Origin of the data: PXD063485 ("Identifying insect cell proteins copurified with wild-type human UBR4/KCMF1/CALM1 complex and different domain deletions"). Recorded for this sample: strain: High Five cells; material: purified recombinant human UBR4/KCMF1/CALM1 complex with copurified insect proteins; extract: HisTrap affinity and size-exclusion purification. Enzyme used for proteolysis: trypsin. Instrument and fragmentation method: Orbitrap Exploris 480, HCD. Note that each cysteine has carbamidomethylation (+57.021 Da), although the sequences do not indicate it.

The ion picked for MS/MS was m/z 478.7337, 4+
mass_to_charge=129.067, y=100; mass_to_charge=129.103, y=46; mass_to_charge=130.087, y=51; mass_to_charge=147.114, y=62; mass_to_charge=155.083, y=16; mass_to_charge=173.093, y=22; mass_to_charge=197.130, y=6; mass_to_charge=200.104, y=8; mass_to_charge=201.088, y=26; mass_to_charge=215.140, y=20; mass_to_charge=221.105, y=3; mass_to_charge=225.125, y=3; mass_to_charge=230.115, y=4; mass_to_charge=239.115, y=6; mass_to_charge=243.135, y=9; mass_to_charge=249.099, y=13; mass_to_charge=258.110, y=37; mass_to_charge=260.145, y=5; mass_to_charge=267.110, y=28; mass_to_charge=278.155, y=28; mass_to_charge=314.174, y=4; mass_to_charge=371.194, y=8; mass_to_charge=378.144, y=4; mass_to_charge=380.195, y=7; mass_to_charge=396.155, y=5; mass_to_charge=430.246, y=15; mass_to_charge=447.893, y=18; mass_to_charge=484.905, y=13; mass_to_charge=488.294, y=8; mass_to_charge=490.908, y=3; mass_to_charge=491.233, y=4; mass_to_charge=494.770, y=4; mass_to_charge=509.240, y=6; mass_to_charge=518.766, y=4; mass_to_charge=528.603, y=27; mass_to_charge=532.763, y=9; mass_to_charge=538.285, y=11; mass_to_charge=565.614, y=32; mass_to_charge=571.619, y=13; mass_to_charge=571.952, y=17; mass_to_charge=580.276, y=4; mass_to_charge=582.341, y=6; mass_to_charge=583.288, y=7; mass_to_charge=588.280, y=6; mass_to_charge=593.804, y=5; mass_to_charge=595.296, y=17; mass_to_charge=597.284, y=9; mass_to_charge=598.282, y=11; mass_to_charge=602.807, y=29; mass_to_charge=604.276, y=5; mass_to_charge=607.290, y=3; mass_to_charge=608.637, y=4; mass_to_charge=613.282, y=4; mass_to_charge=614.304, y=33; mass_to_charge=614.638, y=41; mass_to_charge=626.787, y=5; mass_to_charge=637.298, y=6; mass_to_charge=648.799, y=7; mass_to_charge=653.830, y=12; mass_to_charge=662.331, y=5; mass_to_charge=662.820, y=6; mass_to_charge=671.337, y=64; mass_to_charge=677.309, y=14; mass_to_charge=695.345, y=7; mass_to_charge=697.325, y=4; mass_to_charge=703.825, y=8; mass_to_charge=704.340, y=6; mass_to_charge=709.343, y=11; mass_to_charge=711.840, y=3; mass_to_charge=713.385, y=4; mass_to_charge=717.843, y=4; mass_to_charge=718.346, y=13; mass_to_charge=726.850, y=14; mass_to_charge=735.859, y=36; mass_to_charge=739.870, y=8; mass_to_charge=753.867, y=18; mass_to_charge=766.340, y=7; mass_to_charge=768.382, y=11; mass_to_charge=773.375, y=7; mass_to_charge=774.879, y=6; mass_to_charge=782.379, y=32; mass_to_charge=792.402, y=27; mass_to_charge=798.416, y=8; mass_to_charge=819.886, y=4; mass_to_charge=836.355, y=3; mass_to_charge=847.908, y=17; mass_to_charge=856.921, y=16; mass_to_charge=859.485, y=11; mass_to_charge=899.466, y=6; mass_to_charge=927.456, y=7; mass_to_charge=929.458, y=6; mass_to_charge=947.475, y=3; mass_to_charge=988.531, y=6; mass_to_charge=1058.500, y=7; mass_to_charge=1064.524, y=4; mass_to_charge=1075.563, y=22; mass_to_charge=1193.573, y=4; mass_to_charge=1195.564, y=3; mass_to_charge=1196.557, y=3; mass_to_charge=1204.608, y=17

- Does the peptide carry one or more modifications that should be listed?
  No, there is none to report.

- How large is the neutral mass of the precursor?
  Taking the proton mass 1.00728 off the m/z and then multiplying by 4 gives 1910.906 Da.

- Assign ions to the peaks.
  147.114 y(1) +K, 278.155 y(2) +M, 488.294 y(4) +PL, 859.485 y(8), 430.246 y(8)^2+, 988.531 y(9) +E, 494.770 y(9)^2+, 1075.563 y(10) +S, 538.285 y(10)^2+, 1204.608 y(11) +E, 602.807 y(11)^2+, 671.337 y(12)^2+ +H, 447.893 y(12)^3+, 735.859 y(13)^2+ +E, 490.908 y(13)^3+, 792.402 y(14)^2+ +L, 528.603 y(14)^3+, 856.921 y(15)^2+ +E, 571.619 y(15)^3+, 595.296 y(16)^3+ +A, 614.304 y(17)^3+ +G, 129.067 b(2) +AG, 200.104 b(3) +A, 129.103 y(1)-H2O, 130.087 y(1)-NH3, 260.145 y(2)-H2O, 593.804 y(11)-H2O^2+, 662.331 y(12)-H2O^2+, 662.820 y(12)-NH3^2+, 726.850 y(13)-H2O^2+, 703.825 b(14)-H2O^2+, 173.093 int AE-CO, 201.088 int AE, 215.140 int EL-CO, 225.125 int EL-H2O, 239.115 int EH-CO, 243.135 int EL, 249.099 int EH-H2O, 258.110 int GAE, 267.110 int EH, 314.174 int AEL, 371.194 int GAEL, 378.144 int EHE-H2O, 380.195 int LEH, 396.155 int EHE, 509.240 int ELEH, 571.952 y(15)^3+ 13C, 614.638 y(17)^3+ 13C

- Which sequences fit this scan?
  AGAELEHESEGGRTPLMK (confidence 90%)